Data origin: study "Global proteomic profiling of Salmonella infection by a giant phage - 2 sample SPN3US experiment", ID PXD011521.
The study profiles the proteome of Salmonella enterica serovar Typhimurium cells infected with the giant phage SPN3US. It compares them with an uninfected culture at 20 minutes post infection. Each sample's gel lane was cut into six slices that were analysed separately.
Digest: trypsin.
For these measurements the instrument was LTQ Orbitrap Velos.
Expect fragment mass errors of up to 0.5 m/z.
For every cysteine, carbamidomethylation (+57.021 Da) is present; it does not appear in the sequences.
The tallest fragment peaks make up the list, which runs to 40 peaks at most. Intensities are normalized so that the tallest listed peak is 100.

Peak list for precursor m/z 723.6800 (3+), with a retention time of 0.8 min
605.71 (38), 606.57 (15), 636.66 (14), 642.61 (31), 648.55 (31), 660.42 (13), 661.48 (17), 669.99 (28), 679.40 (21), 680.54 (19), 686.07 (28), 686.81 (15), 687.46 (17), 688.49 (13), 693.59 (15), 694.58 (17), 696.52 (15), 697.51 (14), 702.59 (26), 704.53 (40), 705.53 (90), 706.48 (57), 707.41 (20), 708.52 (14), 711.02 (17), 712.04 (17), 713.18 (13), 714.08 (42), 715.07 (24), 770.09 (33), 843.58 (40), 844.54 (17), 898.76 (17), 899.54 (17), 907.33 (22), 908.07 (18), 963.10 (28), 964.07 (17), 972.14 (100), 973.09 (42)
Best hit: IIEQM(ox)EAQGIVSAQGHN(deam)GNR 0.55 or IIEQM(ox)EAQGIVSAQGHNGN(deam)R 0.10 or IIEQM(ox)EAQGIVSAQ(deam)GHNGNR 0.10
These differ only in where the modification sits.
Measured neutral mass: 2168.018 Da
Marked peaks under the best match: 669.99 [y13++]; 705.53 [y14++]; 770.09 [y15++]; 843.58 [y16++]; 907.33 [y17++]; 972.14 [y18++]; 648.55 [y18+++]